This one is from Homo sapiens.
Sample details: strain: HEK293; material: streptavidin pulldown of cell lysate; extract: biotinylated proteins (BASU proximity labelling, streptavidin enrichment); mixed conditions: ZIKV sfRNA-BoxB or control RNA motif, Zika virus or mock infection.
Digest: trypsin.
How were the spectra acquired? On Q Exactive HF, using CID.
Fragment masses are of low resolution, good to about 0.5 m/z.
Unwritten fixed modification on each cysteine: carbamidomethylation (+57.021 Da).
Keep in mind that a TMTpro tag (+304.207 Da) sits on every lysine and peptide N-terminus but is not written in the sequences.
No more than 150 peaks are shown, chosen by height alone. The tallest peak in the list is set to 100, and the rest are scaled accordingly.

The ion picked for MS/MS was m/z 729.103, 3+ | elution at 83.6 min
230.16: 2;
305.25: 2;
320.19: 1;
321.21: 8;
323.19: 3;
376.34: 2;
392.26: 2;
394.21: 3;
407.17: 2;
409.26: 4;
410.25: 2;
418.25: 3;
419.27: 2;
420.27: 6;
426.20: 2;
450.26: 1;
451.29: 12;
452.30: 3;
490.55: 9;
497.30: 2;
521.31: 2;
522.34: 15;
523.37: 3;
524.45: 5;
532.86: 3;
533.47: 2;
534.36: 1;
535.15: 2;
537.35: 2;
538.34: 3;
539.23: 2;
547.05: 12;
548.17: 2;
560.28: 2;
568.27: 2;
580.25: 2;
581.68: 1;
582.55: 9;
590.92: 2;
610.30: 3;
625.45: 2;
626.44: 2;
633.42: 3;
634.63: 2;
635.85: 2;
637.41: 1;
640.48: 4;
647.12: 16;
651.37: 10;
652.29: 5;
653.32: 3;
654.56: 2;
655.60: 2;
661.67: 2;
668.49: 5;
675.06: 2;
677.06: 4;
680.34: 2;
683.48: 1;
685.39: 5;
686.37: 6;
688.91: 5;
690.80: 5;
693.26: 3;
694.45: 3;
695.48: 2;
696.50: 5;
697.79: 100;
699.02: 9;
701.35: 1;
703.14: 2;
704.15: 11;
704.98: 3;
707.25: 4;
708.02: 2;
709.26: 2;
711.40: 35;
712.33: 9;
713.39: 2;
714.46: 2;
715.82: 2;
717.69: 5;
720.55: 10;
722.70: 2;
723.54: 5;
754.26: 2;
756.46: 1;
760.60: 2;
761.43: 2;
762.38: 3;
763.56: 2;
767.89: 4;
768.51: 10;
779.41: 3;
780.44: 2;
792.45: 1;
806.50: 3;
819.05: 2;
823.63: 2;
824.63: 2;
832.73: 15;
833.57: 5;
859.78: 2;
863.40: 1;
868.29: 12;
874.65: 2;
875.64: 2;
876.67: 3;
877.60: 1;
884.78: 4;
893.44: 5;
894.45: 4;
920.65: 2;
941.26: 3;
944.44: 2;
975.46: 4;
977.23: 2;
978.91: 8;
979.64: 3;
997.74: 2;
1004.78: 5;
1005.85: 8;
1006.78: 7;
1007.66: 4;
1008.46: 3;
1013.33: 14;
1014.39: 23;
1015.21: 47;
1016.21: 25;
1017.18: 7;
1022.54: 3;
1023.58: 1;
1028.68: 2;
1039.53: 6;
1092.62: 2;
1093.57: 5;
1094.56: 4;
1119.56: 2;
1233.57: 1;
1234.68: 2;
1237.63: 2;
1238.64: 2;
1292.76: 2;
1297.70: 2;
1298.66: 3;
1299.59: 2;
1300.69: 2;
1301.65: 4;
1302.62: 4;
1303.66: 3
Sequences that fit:
  LKEIAENQEAK, 99%
Modified residues: only the fixed ones
Elemental formula: C78[13C]21H168N18[15N]6O29
Intensity explained: 22%
Backbone bonds with an ion: 10 of 10
Protein match: Apoptosis-stimulating of p53 protein 2 (TP53BP2, Q13625)
Protein positions: 179-189
Taxon: Homo sapiens
Residues the ladder does not order: none
Fragment ions: 451.29 = y1, 522.34 = y2, 651.37 = y3, 779.41 = y4, 893.44 = y5, 1022.54 = y6, 1093.57 = y7, 668.49 = y9++, 418.25 = b1, 979.64 = b3, 490.55 = b3++, 582.55 = b5++, 647.12 = b6++, 704.15 = b7++, 832.73 = b9++, 868.29 = b10++, 547.05 = b4++ or y7++, 452.30 = y1 isotope, 523.37 = y2 isotope, 652.29 = y3 isotope, 894.45 = y5 isotope, 1023.58 = y6 isotope, 1094.56 = y7 isotope